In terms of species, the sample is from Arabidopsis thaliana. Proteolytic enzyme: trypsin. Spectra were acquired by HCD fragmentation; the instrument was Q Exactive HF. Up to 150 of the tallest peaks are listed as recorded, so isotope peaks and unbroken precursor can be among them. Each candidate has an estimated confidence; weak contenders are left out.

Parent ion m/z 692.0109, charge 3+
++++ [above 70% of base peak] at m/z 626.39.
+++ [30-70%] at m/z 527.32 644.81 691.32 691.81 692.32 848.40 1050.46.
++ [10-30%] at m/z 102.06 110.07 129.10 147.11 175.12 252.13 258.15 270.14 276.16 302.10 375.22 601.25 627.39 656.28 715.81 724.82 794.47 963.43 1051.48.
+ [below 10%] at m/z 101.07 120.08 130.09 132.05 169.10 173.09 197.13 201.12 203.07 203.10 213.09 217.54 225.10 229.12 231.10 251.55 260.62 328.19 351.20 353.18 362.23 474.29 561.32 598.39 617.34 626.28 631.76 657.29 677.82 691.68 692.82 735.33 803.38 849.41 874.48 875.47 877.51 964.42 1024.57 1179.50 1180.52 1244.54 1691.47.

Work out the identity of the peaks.
* 147.11 = y(1) +K
* 276.16 = y(2) +E
* 375.22 = y(3) +V
* 474.29 = y(4) +V
* 561.32 = y(5) +S
* 848.40 = y(8) +GDD
* 963.43 = y(9) +D
* 1050.46 = y(10) +S
* 1179.50 = y(11) +E
* 724.82 = y(14)++ +PAT
* 527.32 = b(5)
* 626.39 = b(6) +V
* 362.23 = b(7)++ +P
* 794.47 = b(8) +A
* 1024.57 = b(10) +TE
* 129.10 = y(1)-H2O
* 130.09 = y(1)-NH3
* 258.15 = y(2)-H2O
* 631.76 = y(12)-H2O++
* 715.81 = y(14)-H2O++
* 877.51 = b(9)-H2O
* 169.10 = int PA
* 173.09 = int AT
* 197.13 = int VP
* 201.12 = int EV-CO
* 203.07 = int SD
* 203.10 = int TE-CO
* 213.09 = int TE-H2O
* 229.12 = int EV
* 231.10 = int TE
* 252.13 = int PAT-H2O
* 270.14 = int PAT
* 328.19 = int EVV
* 601.25 = int PATESD
* 102.06 = imm(E)
* 627.39 = b(6) M+1
* 849.41 = y(8) M+1

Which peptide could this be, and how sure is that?
1. KAEVVVPATESDGDDSVVEK, 0.99

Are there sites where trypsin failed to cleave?
Uncut after K1; total 1.